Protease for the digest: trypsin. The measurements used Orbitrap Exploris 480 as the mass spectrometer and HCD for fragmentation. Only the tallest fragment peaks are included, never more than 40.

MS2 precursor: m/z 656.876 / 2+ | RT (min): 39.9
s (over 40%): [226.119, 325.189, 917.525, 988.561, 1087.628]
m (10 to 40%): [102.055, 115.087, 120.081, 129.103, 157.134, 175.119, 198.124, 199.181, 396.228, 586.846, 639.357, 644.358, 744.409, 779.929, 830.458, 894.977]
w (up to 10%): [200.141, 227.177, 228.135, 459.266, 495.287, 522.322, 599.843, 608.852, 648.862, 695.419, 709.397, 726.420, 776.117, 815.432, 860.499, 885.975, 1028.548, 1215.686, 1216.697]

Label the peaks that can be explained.
102.055 (imm. E) | 120.081 (imm. F) | 175.119 (y(1)) | 198.124 (a(2)) | 200.141 (internal-QV-CO) | 226.119 (b(2)) | 228.135 (internal-QV) | 325.189 (b(3)) | 396.228 (b(4)) | 459.266 (y(7)^2+) | 917.525 (y(7)) | 988.561 (y(8)) | 1087.628 (y(9)) | 1215.686 (y(10)) | 1216.697 (y(10) iso1)

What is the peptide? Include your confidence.
PQVAPQFLKER (secure, 99%)

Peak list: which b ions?
b2, b3 and b4.

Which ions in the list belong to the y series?
y1, y7, y8, y9 and y10.

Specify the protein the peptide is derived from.
Oxaloacetate decarboxylase subunit alpha (GFC01_09040, A0A6N7IQR4, Desulfofundulus thermobenzoicus), residues 432 to 442 (other genes whose proteins hold it: 1).

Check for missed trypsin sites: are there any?
The enzyme failed to cut after K9, giving a count of 1.